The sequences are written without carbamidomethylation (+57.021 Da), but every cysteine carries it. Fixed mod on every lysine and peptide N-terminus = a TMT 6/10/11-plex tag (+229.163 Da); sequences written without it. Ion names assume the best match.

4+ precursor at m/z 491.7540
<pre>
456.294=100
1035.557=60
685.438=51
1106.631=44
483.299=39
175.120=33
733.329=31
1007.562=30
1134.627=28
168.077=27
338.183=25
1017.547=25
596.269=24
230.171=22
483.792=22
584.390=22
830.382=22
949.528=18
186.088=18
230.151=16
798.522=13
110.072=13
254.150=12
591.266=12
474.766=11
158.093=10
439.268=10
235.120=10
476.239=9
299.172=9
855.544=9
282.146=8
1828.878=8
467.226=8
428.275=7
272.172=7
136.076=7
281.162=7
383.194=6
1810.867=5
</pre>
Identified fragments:
b5	1035.557
a6	1106.631
y1	175.120
y5	733.329
a5	1007.562
b6	1134.627
y2	338.183
b5-H2O	1017.547
y4	596.269
tag ion	230.171
y6	830.382
Imm-H	110.072
b3	591.266
b4^2+	474.766
y1-NH3	158.093
b2	476.239
y3	467.226
Imm-Y	136.076
First choice: MDDKSVPHEEYR
Match probability: 99%
Other possibilities: nothing close
Molecular formula: C79[13C]8H136N20[15N]2O27S
Theoretical neutral mass: 1962.9875 Da
Precursor mass error: -0.3 ppm
Share of listed intensity explained: 49%
Cleavages seen: 10 of 11
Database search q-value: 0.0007
From protein: Myelin expression factor 2 (MYEF2, Q9P2K5)
Location: 307-318
Taxon: Homo sapiens
Observed mass: 1962.987 Da

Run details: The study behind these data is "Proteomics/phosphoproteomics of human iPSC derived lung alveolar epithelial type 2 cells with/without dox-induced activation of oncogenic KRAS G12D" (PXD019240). The sample material stems from Homo sapiens. Sample conditions: strain: iPSC line with NKX2-1 GFP and SFTPC tdTomato reporters; material: iPSC-derived alveolar epithelial type 2 cells; genotype: doxycycline-inducible KRAS G12D in AAVS1; extract: whole proteome; tmt mix: doxycycline vs vehicle. The digestion used trypsin. Source instrument: Q Exactive HF-X. Note that fragments of known charge are reported as if singly charged.